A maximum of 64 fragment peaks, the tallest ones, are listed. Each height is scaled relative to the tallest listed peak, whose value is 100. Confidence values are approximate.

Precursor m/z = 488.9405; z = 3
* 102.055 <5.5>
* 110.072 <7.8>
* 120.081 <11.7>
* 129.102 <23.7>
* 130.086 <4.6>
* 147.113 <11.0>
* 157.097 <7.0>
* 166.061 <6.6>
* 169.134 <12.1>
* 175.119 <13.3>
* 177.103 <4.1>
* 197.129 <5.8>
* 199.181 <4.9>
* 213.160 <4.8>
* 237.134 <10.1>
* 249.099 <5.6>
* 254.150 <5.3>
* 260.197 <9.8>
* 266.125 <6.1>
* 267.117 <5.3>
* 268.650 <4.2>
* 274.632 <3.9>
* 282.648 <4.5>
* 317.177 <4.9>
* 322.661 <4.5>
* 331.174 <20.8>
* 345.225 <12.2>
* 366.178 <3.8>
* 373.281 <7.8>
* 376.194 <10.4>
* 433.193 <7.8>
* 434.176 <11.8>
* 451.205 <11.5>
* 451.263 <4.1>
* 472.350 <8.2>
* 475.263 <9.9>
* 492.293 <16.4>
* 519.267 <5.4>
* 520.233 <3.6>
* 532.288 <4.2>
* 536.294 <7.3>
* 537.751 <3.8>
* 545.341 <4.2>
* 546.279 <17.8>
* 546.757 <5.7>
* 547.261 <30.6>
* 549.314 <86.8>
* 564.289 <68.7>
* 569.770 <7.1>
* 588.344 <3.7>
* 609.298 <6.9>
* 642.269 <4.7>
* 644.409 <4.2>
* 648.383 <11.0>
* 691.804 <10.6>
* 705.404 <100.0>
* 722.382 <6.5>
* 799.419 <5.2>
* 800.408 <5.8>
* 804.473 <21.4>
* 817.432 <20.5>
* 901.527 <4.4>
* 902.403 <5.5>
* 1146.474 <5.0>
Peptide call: QHANLPVGVGFGIR
Certainty: 0.99
PTMs: none | Explained intensity: 76% | Backbone bonds with an ion: 10 of 13 | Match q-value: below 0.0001 | Protein's organism: Cupriavidus necator
Interpreted peaks: y7+ (705.404) | y5+ (549.314) | b5+ (564.289) | b5-NH3+ (547.261) | int VG-CO (129.102) | y8+ (804.473) | b6++ (331.174) | b8+ (817.432) | b5-H2O+ (546.279) | y4+ (492.293) | y1+ (175.119) | y3+ (345.225) | int PV-CO (169.134) | b4-NH3+ (434.176) | imm(F) (120.081) | b4+ (451.205) | y6+ (648.383) | y4-NH3+ (475.263) | imm(H) (110.072) | b4-H2O+ (433.193) | a5+ (536.294) | int VG (157.097) | b2+ (266.125) | int PV (197.129) | b8-NH3+ (800.408) | b2-NH3+ (249.099) | int PVG (254.150) | b8-H2O+ (799.419) | b6-NH3++ (322.661) | b5++ (282.648) | y9+ (901.527) | y5-NH3+ (532.288) | y9++ (451.263)

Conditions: Source organism: Cupriavidus necator H16. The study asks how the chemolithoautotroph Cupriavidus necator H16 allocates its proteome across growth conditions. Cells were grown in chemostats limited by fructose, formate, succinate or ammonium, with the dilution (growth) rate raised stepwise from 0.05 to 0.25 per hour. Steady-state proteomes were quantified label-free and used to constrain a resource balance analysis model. Experimental condition: strain: H16 (DSM 428); genome: GCA_000009285.2; material: whole cells; setting: chemostat steady state; medium: minimal medium, ammonium limitation (fructose carbon source); dilution rate: 0.20 per hour. The sample was digested using trypsin. Instrument: Q Exactive HF (fragmentation by HCD).